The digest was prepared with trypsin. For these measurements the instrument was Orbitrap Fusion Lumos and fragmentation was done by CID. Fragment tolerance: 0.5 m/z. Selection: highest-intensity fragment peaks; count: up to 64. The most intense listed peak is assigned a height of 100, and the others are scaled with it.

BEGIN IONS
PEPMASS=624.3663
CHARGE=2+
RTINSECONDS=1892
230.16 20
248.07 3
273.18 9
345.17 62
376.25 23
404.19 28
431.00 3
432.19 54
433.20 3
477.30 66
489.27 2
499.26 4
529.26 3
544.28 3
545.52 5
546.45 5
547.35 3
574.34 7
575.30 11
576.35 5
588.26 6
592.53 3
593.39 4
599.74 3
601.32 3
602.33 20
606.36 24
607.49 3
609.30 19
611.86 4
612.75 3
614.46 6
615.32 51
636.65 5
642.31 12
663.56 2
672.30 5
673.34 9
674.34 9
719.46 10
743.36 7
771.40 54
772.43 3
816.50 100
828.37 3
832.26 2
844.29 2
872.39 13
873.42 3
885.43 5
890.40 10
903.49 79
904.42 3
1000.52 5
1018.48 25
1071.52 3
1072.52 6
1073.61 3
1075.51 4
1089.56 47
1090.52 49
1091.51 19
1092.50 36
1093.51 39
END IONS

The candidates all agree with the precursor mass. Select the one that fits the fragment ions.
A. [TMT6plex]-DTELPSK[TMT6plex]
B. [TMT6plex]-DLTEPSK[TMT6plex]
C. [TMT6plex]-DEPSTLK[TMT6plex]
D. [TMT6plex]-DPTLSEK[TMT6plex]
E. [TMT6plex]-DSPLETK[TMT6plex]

E - [TMT6plex]-DSPLETK[TMT6plex].

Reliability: 99%
Fragment assignments:
mz,ion
345.17,b1
376.25,y1
404.19,a2
432.19,b2
433.20,b2 M+1
477.30,y2
529.26,b3
588.26,y3-H2O
606.36,y3
607.49,y3 M+1
615.32,parent-H2O++
642.31,b4
719.46,y4
743.36,a5
771.40,b5
772.43,b5 M+1
816.50,y5
872.39,b6
873.42,b6 M+1
885.43,y6-H2O
903.49,y6
904.42,y6 M+1